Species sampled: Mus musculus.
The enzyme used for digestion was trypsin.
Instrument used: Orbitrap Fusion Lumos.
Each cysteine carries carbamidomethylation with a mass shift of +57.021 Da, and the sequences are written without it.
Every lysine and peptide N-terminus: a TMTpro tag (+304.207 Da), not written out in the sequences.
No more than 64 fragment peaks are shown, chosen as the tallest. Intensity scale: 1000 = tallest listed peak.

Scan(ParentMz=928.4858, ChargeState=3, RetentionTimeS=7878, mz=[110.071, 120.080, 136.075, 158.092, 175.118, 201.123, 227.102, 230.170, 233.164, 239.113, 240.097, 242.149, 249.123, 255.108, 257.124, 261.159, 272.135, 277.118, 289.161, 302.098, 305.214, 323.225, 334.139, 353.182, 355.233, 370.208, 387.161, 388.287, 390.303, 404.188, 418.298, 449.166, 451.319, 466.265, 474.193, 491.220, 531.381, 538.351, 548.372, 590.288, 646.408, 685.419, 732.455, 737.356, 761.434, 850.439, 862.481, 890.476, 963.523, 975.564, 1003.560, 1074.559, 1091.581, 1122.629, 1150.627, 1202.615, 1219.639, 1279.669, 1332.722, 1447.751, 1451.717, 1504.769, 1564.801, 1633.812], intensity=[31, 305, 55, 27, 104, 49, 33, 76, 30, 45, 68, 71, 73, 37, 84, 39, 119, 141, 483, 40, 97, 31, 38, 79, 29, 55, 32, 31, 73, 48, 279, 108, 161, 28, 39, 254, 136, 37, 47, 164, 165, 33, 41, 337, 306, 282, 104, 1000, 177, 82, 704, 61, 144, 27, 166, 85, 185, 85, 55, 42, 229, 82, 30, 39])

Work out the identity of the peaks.
y(1) = 175.118; y(2) = 289.161; y(3) = 404.188; y(4) = 491.220; y(5) = 590.288; y(6) = 737.356; y(7) = 850.439; y(8) = 963.523; y(9) = 1091.581; y(10) = 1219.639; y(11) = 1332.722; y(12) = 1447.751; y(13) = 1504.769; y(14) = 1633.812; b(1) = 418.298; b(2) = 531.381; b(3) = 646.408; b(4) = 761.434; b(5) = 890.476; b(6) = 1003.560; b(7) = 1150.627; b(8) = 1279.669; b(10) = 1451.717; b(11) = 1564.801; y(1)-NH3 = 158.092; y(2)-NH3 = 272.135; y(3)-NH3 = 387.161; y(4)-NH3 = 474.193; y(9)-NH3 = 1074.559; y(10)-NH3 = 1202.615; a(1) = 390.303; a(5) = 862.481; a(6) = 975.564; a(7) = 1122.629; int. IF-CO = 233.164; int. IQ = 242.149; int. FE-CO = 249.123; int. QQ = 257.124; int. IF = 261.159; int. FE = 277.118; int. EGD = 302.098; int. FEG = 334.139; int. QLL = 355.233; int. IQQ = 370.208; int. FEGD = 449.166; immonium F = 120.080; whole tag = 305.214

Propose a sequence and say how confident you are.
ILDDEIFEGDIQQLLFVSDNR (99%)

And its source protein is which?
Collagen alpha-1(V) chain (Col5a1, O88207), residues 211 to 231.

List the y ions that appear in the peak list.
y1, y2, y3, y4, y5, y6, y7, y8, y9, y10, y11, y12, y13 and y14.